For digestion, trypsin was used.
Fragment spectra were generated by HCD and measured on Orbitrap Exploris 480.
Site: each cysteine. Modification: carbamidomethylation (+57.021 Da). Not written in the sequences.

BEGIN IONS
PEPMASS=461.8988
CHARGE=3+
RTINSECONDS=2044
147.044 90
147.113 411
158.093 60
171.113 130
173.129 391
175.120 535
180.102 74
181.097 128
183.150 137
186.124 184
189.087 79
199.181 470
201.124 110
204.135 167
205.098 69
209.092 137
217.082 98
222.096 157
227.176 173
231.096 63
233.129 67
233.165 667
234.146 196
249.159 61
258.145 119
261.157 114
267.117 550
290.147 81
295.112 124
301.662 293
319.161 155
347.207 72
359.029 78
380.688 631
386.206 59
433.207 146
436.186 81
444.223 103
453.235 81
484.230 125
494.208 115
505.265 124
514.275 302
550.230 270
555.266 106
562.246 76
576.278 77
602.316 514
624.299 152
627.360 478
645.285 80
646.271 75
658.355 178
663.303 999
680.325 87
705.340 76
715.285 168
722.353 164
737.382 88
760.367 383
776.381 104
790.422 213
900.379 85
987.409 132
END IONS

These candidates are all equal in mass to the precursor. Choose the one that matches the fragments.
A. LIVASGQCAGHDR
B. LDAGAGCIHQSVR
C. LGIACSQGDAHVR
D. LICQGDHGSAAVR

The answer is A.

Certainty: secure
Assignments: 175.120 [y1], 290.147 [y2], 484.230 [y4], 555.266 [y5], 900.379 [y8], 987.409 [y9], 494.208 [y9++], 227.176 [b2], 158.093 [y1-NH3], 199.181 [a2]